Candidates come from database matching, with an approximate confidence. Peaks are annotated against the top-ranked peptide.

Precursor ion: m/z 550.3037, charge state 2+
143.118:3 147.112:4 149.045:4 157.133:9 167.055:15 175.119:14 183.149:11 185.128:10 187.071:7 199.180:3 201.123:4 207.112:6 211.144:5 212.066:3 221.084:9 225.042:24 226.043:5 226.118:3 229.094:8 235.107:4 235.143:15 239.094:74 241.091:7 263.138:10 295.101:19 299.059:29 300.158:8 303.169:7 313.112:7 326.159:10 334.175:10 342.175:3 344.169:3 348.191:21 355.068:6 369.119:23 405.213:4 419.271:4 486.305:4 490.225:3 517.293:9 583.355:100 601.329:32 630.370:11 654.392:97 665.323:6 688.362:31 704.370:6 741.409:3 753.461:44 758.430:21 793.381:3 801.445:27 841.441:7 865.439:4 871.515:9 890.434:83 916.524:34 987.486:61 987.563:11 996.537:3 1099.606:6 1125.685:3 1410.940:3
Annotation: 175.119 y1, 517.293 y3, 630.370 y4, 758.430 y5, 871.515 y6, 229.094 b2, 342.175 b3, 344.169 y2-NH3, 741.409 y5-NH3, 212.066 b2-NH3, 1099.606 p
Best match: NNIQLK(fo)WR
Posterior probability: 0.40
Close rivals: none close

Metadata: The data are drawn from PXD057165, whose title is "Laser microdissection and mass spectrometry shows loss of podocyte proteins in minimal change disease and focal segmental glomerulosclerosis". Biological source: Homo sapiens. The sample: material: kidney glomeruli (laser-microdissected, FFPE biopsy); clinical group: membranous nephropathy. Proteolysis was carried out with trypsin. Instrument for these spectra: Q Exactive.